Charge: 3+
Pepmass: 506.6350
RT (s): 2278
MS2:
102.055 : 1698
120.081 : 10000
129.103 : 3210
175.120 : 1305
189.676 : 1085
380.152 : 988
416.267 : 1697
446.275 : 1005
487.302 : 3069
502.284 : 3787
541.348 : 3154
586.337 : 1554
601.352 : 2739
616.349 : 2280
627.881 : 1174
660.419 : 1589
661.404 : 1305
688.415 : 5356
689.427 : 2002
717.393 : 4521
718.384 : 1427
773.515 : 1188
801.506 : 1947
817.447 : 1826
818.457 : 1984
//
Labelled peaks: 102.06 Imm-E, 120.08 Imm-F, 175.12 y(1), 416.27 y(3), 487.30 y(4), 541.35 b(5), 616.35 y(5), 688.42 b(6), 717.39 y(6), 801.51 b(7)
Assignment: RLLASFLTEALQR (very strong)
Theoretical neutral mass: 1516.8726 Da; Error: +7.0 ppm; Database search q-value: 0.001; Source protein: Heat-inducible transcription repressor HrcA (SAMN02745219_00600, A0A1M6C5E5); Position in protein: 222-234; Stretches of unproven order: R1-S5, L11-Q12

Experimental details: Sample source (organism): Desulfofundulus sp. TPOSR. Conditions of this sample: strain: TPOSR (DSM 110707); genome: GCF_011393055.1; material: cells; treatment: lactate (20 mM) as electron donor; time: mid-exponential phase. Proteins were subjected to digestion with trypsin. Instrument and fragmentation method: Orbitrap Exploris 480, HCD.